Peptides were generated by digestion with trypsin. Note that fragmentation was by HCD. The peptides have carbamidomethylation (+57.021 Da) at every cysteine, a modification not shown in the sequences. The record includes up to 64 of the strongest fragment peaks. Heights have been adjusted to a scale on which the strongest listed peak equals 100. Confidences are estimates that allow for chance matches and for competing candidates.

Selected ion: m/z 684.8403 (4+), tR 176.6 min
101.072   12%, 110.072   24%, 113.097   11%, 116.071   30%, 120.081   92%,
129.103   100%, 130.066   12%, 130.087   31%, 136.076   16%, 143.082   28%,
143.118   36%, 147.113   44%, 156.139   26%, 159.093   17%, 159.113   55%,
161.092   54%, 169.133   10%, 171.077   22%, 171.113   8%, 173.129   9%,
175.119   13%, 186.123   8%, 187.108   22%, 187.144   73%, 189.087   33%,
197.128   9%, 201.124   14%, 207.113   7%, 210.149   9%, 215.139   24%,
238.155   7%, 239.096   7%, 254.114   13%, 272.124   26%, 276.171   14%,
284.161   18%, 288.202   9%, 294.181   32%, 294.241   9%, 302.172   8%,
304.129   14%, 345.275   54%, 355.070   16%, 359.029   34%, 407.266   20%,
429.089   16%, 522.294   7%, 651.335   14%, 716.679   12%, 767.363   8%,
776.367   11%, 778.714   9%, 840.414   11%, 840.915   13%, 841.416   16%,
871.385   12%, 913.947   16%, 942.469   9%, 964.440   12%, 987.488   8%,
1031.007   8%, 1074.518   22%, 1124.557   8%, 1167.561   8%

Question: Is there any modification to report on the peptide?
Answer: No, none.

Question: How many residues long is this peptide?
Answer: Peptide length = 24 residues.

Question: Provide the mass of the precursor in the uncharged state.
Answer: Result 2735.332 Da; calc: (m/z − 1.00728) × 4.

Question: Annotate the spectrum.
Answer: immonium Q (101.072), immonium F (120.081), y1-H2O (129.103), y1-NH3 (130.087), y1 (147.113), a2 (161.092), b2-H2O (171.077), b2 (189.087), b3-H2O (272.124), y2-H2O (276.171), internal-STL-H2O (284.161), y2 (294.181), internal-STL (302.172), y3 (407.266), y4 (522.294), y5 (651.335), y18^3+ (716.679), y13-H2O^2+ (767.363), y13^2+ (776.367), y20^3+ (778.714), y14^2+ (840.414), y14^2+ iso1 (840.915), y14^2+ iso2 (841.416), y15^2+ (913.947), b17^2+ (942.469), y16^2+ (987.488), y17^2+ (1031.007), y18^2+ (1074.518), y20^2+ (1167.561)

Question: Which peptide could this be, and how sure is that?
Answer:
- TSTLSVSSFFKQEGDRLSDEDLFK	almost certain

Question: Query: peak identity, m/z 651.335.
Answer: The peak at m/z 651.335 comes from y5, that is, the last 5 residues (EDLFK), charge 1+.

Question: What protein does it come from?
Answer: Dedicator of cytokinesis protein 8 (DOCK8, Q8NF50), residues 463 to 486.

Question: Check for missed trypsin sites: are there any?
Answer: Cleavage was missed after K11 and R16, for a total of 2.